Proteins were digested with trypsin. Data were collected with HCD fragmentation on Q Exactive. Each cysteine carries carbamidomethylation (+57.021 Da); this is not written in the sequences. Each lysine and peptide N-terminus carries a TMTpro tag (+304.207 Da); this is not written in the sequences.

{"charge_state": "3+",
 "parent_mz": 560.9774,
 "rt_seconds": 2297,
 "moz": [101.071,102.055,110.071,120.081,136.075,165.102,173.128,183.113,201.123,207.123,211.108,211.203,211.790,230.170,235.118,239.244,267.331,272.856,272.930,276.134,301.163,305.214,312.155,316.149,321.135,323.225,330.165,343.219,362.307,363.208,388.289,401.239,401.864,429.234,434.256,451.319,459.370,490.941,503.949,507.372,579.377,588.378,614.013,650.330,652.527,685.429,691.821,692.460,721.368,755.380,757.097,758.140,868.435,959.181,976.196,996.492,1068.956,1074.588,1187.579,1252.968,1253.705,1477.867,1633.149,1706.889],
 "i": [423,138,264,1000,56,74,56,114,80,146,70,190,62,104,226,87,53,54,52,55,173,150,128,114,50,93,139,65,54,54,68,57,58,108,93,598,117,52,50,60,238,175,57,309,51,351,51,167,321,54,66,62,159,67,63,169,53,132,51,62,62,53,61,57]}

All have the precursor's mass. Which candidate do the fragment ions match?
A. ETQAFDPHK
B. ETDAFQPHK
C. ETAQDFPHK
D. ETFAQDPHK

Answer B: ETDAFQPHK. Matching the b and y ions to the spectrum gives 6 for A, 9 for B, 6 for C and 6 for D.

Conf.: very strong, 99%
Fragment assignments: 101.071 = immonium Q | 102.055 = immonium E | 110.071 = immonium H | 120.081 = immonium F | 207.123 = PH-CO internal | 235.118 = PH internal | 276.134 = FQ internal | 305.214 = cleaved tag | 343.219 = y3 2+ | 434.256 = b1 | 451.319 = y1 | 588.378 = y2 | 650.330 = b3 | 685.429 = y3 | 721.368 = b4 | 868.435 = b5 | 996.492 = b6